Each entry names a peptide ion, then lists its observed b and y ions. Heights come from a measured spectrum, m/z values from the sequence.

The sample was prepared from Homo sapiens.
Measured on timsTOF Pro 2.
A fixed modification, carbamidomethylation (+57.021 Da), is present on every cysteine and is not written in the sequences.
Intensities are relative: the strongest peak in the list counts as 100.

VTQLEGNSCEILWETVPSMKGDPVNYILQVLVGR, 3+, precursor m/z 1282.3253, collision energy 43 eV
232.14 79 y2
329.18 15 b3
444.29 30 y4
571.31 90 b5
671.42 60 y6
993.55 100 y18^2+
1158.12 51 y21^2+
1231.56 56 b11
1238.08 19 b22^2+
1251.16 58 y22^2+
1307.71 15 y23^2+
1364.25 64 y24^2+
1651.81 30 b29^2+

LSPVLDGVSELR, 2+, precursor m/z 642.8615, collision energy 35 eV
288.20 42 y2
298.18 100 b3
397.24 71 b4
510.33 19 b5
775.39 40 y7
888.48 86 y8
987.55 37 y9

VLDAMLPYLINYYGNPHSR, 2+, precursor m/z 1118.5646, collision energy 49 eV
399.22 40 b4
496.26 40 y4
530.26 98 b5
610.31 17 y5
643.35 100 b6
667.33 87 y6
740.40 77 b7
993.45 20 y8
1107.50 18 y9
1220.58 83 y10
1569.80 75 b13
1593.78 22 y13

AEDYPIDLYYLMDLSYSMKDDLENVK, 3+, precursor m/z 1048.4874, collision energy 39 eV
201.09 45 b2
316.11 100 b3
479.18 89 b4
489.27 38 y4
546.27 36 y9^2+
576.23 53 b5
602.35 31 y5
689.31 49 b6
717.38 45 y6
804.34 10 b7
828.89 10 y14^2+
894.41 42 y15^2+
950.96 12 y16^2+
1032.49 48 y17^2+
1080.49 10 b9
1091.54 25 y9
1114.02 33 y18^2+
1170.56 11 y19^2+
1178.57 39 y10
1228.07 9 y20^2+
1284.62 18 y21^2+
1333.14 98 y22^2+
1414.67 25 y23^2+
1472.19 35 y24^2+

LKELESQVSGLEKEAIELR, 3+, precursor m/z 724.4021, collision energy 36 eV
288.20 30 y2
371.23 42 b3
601.37 61 y5
622.85 32 y11^2+
672.38 15 y12^2+
700.39 19 b6
730.41 50 y6
779.93 15 y14^2+
828.45 55 b7
844.45 57 y15^2+
858.50 51 y7
900.99 97 y16^2+
927.51 39 b8
965.51 100 y17^2+
987.55 89 y8
1157.65 14 y10
1244.68 41 y11
1558.84 15 y14

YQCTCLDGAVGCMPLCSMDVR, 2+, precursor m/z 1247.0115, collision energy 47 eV
274.19 51 y2
389.21 37 y3
520.25 30 y4
553.21 36 b4
607.29 33 y5
713.24 72 b5
767.32 81 y6
941.35 21 b7
977.45 16 y8
1069.41 15 b9
1108.49 15 y9
1168.48 15 b10
1225.50 67 b11
1268.53 66 y10
1325.55 100 y11
1495.65 36 y13
1516.57 33 b13
1667.70 34 y15

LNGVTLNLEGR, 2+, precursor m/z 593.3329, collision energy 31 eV
285.16 20 b3
361.18 92 y3
474.27 54 y4
588.31 54 y5
701.39 70 y6
802.44 48 y7
901.51 50 y8
958.53 100 y9
1072.57 50 y10

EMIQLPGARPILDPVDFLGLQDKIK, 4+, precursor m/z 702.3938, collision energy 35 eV
316.19 100 y5^2+
388.29 18 y3
401.25 61 y7^2+
457.79 71 y8^2+
502.23 43 b4
503.32 31 y4
531.32 65 y9^2+
588.83 34 y10^2+
615.32 20 b5
631.38 81 y5
686.90 10 y12^2+
744.46 8 y6
766.42 34 b14^2+
801.48 51 y7
840.43 9 b8
914.57 23 y8
1061.64 8 y9
1096.63 8 y20^2+
1153.17 42 y21^2+
1176.66 44 y10
1372.78 20 y12

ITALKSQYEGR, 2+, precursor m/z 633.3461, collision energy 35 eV
215.14 34 b2
232.14 31 y2
286.18 55 b3
361.18 69 y3
399.26 67 b4
524.25 87 y4
652.30 16 y5
739.34 100 y6
742.45 16 b7
867.43 66 y7
980.52 48 y8
1051.55 15 y9
1152.60 52 y10

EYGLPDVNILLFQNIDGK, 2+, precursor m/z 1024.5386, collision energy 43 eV
350.13 28 b3
560.27 80 b5
674.35 13 y6
821.42 33 y7
934.50 31 y8
1114.58 100 b10
1274.71 13 y11
1373.78 40 y12
1585.86 37 y14

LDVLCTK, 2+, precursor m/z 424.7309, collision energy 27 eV
248.16 45 y2
328.19 10 b3
408.19 100 y3
521.28 9 y4
620.34 86 y5
735.37 69 y6

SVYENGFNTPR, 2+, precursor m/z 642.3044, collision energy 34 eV
272.17 34 y2
350.17 45 b3
373.22 9 y3
487.26 52 y4
593.26 9 b5
634.33 9 y5
691.35 100 y6
805.40 45 y7
911.39 26 b8
934.44 37 y8
1097.50 54 y9

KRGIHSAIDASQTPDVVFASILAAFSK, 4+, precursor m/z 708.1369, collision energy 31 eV
234.14 28 y2
375.72 22 b7^2+
381.21 12 y3
452.25 23 y4
489.78 27 b9^2+
523.29 86 y5
525.30 41 b10^2+
568.81 45 b11^2+
592.37 11 b5
632.84 80 b12^2+
636.37 99 y6
683.37 58 b13^2+
684.38 10 y13^2+
732.91 54 y14^2+
749.46 10 y7
789.41 10 b15^2+
836.49 100 y8
838.94 21 b16^2+
888.47 54 b17^2+
907.52 35 y9
962.01 28 b18^2+
978.55 42 b9
997.53 29 b19^2+
1041.04 11 b20^2+
1054.59 50 y10
1097.58 23 b21^2+
1464.81 12 y14